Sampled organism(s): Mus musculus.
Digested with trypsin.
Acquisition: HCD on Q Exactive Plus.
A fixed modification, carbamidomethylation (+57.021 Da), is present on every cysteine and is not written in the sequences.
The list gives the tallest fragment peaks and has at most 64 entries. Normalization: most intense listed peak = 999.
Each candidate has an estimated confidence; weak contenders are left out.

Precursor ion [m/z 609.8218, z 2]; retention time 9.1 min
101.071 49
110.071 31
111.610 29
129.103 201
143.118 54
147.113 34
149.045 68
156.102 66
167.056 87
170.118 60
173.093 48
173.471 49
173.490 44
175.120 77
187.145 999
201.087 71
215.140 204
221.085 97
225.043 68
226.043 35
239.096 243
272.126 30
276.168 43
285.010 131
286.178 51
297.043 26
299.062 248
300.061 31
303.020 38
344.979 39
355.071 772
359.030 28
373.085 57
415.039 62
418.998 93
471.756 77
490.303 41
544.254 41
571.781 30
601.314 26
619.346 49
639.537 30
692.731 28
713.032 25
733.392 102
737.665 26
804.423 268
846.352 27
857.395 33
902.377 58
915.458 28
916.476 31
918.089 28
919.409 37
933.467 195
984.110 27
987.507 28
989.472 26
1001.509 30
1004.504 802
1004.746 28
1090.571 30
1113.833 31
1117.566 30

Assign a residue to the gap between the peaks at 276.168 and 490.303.
The observed gap, 214.135, agrees with the residue mass of lysine (K) with hydroxyisobutyrylation, 214.132.

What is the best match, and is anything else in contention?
{"TIAEANEK(hib)TR": "90%"}

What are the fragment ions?
AE-CO internal 173.093, y1 175.120, a2 187.145, AE internal 201.087, b2 215.140, AEA internal 272.126, y2 276.168, b3 286.178, y3 490.303, prec-NH3++ 601.314, y4 619.346, y5 733.392, y6 804.423, y7-H2O 915.458, y7 933.467, y8 1004.504

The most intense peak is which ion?
For m/z 187.145, the assignment is a2: the first 2 residues (TI), charge 1+, minus CO.

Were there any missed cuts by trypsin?
No, none.

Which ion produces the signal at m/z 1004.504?
The m/z 1004.504 peak is y8, meaning the last 8 residues (AEANEKTR), charge 1+.